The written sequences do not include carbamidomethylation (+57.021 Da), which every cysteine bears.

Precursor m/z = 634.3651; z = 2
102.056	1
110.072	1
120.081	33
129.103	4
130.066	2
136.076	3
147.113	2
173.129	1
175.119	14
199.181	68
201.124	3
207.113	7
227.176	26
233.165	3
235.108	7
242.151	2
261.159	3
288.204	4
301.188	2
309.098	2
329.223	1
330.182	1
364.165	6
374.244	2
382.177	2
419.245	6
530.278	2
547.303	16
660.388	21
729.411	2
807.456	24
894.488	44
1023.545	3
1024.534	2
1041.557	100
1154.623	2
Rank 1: LIFSFIQMIR (0.99)
PTMs: none
Mass error: -0.2 ppm
From protein: STI1 domain-containing protein (Tb06.4F7.320, Q585Z8)
Neutral mass: 1266.716 Da
Order not shown by the fragments: none
What each peak is: 175.119 -> y1, 288.204 -> y2, 419.245 -> y3, 547.303 -> y4, 660.388 -> y5, 807.456 -> y6, 894.488 -> y7, 1041.557 -> y8, 227.176 -> b2, 374.244 -> b3, 530.278 -> y4-NH3, 1023.545 -> y8-H2O, 1024.534 -> y8-NH3, 199.181 -> a2, 207.113 -> int(FS-CO), 233.165 -> int(IF-CO), 235.108 -> int(FS), 242.151 -> int(IQ), 261.159 -> int(IF), 364.165 -> int(FSF-H2O), 382.177 -> int(FSF), 120.081 -> F immonium

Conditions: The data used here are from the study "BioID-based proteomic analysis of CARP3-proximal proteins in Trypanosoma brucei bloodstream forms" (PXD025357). The sample was prepared from Trypanosoma brucei. Sample details: material: cells; time: bloodstream form. The proteins had been digested by trypsin. MS used: Q Exactive. Multiply charged fragments may be listed at their singly charged m/z, since the data were charge-deconvoluted.